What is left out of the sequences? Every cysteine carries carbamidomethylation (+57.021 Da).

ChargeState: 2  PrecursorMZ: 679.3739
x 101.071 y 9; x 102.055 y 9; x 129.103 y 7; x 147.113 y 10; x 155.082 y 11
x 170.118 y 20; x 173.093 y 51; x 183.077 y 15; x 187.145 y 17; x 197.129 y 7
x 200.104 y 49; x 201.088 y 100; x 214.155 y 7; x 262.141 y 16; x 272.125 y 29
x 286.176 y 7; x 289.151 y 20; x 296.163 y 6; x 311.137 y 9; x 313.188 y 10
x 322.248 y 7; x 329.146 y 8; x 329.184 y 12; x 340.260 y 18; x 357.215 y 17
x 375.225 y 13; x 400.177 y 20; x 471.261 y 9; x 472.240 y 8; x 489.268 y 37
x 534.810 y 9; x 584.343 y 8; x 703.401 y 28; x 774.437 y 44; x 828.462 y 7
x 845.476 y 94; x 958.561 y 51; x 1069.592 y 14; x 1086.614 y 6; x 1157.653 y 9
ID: AEAQIAAK(hib)NLDK
Certainty: fairly high
Mods: hydroxyisobutyrylation on K8
Molecular formula: C58H100N16O21
Monoisotopic mass: 1356.7249 Da
Precursor mass error: +6.1 ppm
Matched intensity: 82%
Backbone bonds with an ion: 10 of 11
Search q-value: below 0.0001
Protein match: Aspartate aminotransferase, mitochondrial (Got2, P05202)
Taxon: Mus musculus
Neutral mass: 1356.733 Da
Annotation: y1 = 147.113, y2 = 262.141, y3 = 375.225, y4 = 489.268, y5 = 703.401, y6 = 774.437, y7 = 845.476, y8 = 958.561, y9 = 1086.614, y10 = 1157.653, b2 = 201.088, b3 = 272.125, y1-H2O = 129.103, y3-H2O = 357.215, y4-H2O = 471.261, y4-NH3 = 472.240, y9-NH3 = 1069.592, y9-H2O^2+ = 534.810, b2-H2O = 183.077, a2 = 173.093, internal AQ = 200.104, internal AK(hib) = 286.176, internal EAQ-H2O = 311.137, internal AQI = 313.188, internal EAQ = 329.146, internal K(hib)N = 329.184, Q immonium = 101.071, E immonium = 102.055

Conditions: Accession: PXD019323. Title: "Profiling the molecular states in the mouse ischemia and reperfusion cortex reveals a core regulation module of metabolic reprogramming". Sample source (organism): Mus musculus. The peptides come from proteins digested with trypsin. Precursors were fragmented using HCD; instrument: Q Exactive Plus.